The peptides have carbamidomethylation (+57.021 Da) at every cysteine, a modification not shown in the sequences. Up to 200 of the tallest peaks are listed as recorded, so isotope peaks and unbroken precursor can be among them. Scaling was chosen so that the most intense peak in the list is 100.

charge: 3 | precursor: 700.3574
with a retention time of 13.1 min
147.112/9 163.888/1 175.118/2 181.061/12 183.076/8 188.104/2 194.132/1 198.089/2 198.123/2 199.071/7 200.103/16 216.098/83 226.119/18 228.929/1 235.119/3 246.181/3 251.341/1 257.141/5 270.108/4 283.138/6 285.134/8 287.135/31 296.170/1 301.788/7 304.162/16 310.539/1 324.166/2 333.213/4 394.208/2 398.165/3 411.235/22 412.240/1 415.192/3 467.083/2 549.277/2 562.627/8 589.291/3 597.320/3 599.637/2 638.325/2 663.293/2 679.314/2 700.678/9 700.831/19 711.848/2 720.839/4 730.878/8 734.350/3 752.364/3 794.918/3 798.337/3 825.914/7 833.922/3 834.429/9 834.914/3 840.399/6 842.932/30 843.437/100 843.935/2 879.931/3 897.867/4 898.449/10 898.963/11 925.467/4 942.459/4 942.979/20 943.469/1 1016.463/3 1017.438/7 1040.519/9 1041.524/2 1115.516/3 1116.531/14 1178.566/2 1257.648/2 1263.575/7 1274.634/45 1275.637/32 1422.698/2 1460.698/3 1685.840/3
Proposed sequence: SQAQPQGKPHSINEYTSVK
Probability: 0.99
Chemical formula: C90H143N27O31; Matched intensity: 52%; Observed mass: 2098.050 Da; Specificity: one end was not made by the enzyme; Order not fixed by the main ion series: S1-Q2, P5-K8, S11-I12, N13-E14, Y15-T16
Fragment assignments: 147.11 y1 | 188.10 a2 | 198.09 b2-H2O | 198.12 int(QP-CO) | 199.07 b2-NH3 | 200.10 int(QA) | 216.10 b2 | 226.12 int(QP) | 235.12 int(PH) | 246.18 y2 | 270.11 b3-NH3 | 283.14 int(PQG) | 287.14 b3 | 333.21 y3 | 398.17 b4-NH3 | 411.24 int(PQGK) | 412.24 int(PQGK) 13C | 415.19 b4 | 549.28 int(PHSIN) | 589.29 y10^2 | 597.32 y5 | 679.31 b7-H2O | 833.92 y15-H2O^2 | 834.43 y15-NH3^2 | 840.40 y7 | 842.93 y15^2 | 898.45 y16-NH3^2 | 1040.52 y9 | 1041.52 y9 13C | 1274.63 y11 | 1275.64 y11 13C

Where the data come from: The sample comes from Sordaria macrospora. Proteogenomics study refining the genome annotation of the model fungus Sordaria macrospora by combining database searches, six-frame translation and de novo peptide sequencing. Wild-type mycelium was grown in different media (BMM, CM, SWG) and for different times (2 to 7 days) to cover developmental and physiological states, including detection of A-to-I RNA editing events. Sample conditions: strain: R19027 (wild type); genotype: wild type; genome: PRJNA391581; material: mycelium; time: 7 days; medium: BMM liquid medium; method: trypsin digestion, pH 8. The digest was prepared with trypsin.